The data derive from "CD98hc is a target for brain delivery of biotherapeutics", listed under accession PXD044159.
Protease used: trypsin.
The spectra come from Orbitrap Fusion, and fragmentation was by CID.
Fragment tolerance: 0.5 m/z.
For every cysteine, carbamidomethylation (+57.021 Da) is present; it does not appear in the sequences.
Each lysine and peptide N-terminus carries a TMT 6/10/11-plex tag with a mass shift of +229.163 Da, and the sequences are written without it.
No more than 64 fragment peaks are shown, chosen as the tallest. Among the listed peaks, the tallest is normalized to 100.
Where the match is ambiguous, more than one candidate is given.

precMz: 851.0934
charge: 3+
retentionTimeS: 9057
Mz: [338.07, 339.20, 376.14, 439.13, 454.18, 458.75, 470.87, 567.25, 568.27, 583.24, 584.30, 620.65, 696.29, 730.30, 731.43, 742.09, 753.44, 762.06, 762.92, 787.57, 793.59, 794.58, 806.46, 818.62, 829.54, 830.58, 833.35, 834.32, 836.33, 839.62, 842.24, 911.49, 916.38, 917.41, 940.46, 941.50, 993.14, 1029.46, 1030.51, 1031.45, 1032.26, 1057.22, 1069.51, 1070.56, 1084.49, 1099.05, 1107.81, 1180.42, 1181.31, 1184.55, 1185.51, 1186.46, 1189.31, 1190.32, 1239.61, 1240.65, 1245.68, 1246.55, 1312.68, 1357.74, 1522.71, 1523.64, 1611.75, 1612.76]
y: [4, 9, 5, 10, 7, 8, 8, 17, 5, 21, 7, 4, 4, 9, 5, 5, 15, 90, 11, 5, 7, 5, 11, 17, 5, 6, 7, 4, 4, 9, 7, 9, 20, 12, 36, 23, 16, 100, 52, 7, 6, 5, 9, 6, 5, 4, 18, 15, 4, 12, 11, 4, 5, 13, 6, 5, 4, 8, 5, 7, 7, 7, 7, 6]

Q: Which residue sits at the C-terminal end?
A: Arginine, symbol R.

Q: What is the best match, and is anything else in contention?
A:
1. EQNWELPLQDEPLYQTYR	99%

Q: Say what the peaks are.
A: 1029.46: b6, 762.06: y12^2, 1030.51: b6 isotope, 940.46: y7, 941.50: y7 isotope, 583.24: b3-H2O, 916.38: b5, 1107.81: b16^2, 567.25: y4, 818.62: y13^2, 993.14: b14^2, 917.41: b5 isotope, 1184.55: y9, 806.46: b11^2, 439.13: y3, 730.30: y5, 911.49: b13^2, 1069.51: y8, 470.87: y7^2, 1611.75: b11, 1522.71: y12, 1523.64: y12 isotope, 1070.56: y8 isotope, 1612.76: b11 isotope, 1239.61: b8, 1057.22: b15^2, 1312.68: y10, 568.27: y4 isotope, 731.43: y5 isotope, 1240.65: b8 isotope, 338.07: y2

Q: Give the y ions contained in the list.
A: y2, y3, y4, y5, y7, y8, y9, y10, y12 and y13.

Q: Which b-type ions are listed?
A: b5, b6, b8, b11, b13, b14, b15 and b16.

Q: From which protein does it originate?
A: Rho guanine nucleotide exchange factor 15 (ARHGEF15, O94989), residues 340 to 357.

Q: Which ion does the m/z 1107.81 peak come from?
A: m/z: 1107.81 | Ion: b16^2 | Description: the first 16 residues (EQNWELPLQDEPLYQT), charge 2+